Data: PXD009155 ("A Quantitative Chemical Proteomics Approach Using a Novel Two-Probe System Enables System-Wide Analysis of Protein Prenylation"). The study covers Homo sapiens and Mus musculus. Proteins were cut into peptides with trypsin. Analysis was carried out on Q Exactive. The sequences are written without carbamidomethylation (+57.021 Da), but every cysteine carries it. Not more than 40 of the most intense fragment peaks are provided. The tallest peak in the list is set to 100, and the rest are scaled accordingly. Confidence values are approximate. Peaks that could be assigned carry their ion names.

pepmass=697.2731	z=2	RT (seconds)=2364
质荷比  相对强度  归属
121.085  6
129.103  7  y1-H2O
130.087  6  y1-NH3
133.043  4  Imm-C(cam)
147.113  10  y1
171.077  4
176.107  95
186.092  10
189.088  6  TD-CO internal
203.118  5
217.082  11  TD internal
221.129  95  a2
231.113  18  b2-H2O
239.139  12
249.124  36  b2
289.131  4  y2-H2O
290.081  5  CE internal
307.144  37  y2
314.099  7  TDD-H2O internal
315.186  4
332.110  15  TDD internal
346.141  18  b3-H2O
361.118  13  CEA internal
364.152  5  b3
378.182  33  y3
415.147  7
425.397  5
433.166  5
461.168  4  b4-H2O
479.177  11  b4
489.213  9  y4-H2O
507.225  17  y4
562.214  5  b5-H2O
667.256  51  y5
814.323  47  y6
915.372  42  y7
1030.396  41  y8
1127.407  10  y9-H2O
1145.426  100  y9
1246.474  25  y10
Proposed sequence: FTDDTFCEACK
Conf.: secure
Alternative assignments: n/a
PTMs: only the fixed ones; Elemental formula: C58H84N14O22S2; Cleavages seen: 10 of 10; Neutral mass: 1392.532 Da; Order not shown by the fragments: none